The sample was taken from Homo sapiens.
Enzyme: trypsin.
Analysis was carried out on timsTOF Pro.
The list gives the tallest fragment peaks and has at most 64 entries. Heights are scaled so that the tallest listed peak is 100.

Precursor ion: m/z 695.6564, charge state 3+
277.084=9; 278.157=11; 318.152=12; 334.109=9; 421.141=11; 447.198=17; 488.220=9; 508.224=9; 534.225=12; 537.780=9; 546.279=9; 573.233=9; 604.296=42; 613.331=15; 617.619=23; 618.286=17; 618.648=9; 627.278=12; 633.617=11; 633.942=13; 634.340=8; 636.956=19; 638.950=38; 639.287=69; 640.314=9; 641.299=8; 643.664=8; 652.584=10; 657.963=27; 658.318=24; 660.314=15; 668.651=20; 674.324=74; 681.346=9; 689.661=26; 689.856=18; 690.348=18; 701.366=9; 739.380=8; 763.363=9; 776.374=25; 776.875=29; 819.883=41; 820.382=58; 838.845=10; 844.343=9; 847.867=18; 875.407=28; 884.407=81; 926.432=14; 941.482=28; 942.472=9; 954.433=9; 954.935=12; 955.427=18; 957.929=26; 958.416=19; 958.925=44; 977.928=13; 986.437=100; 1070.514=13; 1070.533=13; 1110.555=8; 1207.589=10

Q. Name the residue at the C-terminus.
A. Lysine (K).

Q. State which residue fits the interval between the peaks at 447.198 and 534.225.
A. The gap is 87.027, which matches serine (S), residue mass 87.032.

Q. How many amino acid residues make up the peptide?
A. Number of residues: 18.

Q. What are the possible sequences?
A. LGM[+15.9949]ESC[+71.0371]GIHETTFNSIMK
Probability: 0.99
Could also be: none in contention

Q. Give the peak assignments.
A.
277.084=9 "?"; 278.157=11 "y2"; 318.152=12 "b3"; 334.109=9 "int(GM[+15.9949]E)"; 421.141=11 "int(GM[+15.9949]ES)"; 447.198=17 "b4"; 488.220=9 "?"; 508.224=9 "b9²⁺"; 534.225=12 "b5"; 537.780=9 "?"; 546.279=9 "?"; 573.233=9 "?"; 604.296=42 "y10²⁺"; 613.331=15 "?"; 617.619=23 "?"; 618.286=17 "?"; 618.648=9 "?"; 627.278=12 "?"; 633.617=11 "?"; 633.942=13 "?"; 634.340=8 "?"; 636.956=19 "?"; 638.950=38 "?"; 639.287=69 "?"; 640.314=9 "?"; 641.299=8 "?"; 643.664=8 "?"; 652.584=10 "?"; 657.963=27 "y17³⁺"; 658.318=24 "?"; 660.314=15 "?"; 668.651=20 "?"; 674.324=74 "precursor-CH4SO³⁺"; 681.346=9 "?"; 689.661=26 "precursor-H2O³⁺"; 689.856=18 "?"; 690.348=18 "?"; 701.366=9 "?"; 739.380=8 "y6"; 763.363=9 "?"; 776.374=25 "y13²⁺"; 776.875=29 "y13²⁺ 13C"; 819.883=41 "y14²⁺"; 820.382=58 "y14²⁺ 13C"; 838.845=10 "b15-H2O²⁺"; 844.343=9 "?"; 847.867=18 "b15²⁺"; 875.407=28 "y15-H2O²⁺"; 884.407=81 "y15²⁺"; 926.432=14 "?"; 941.482=28 "y8"; 942.472=9 "?"; 954.433=9 "?"; 954.935=12 "?"; 955.427=18 "?"; 957.929=26 "y16²⁺"; 958.416=19 "?"; 958.925=44 "?"; 977.928=13 "y17-NH3²⁺"; 986.437=100 "y17²⁺"; 1070.514=13 "y9"; 1070.533=13 "?"; 1110.555=8 "?"; 1207.589=10 "y10"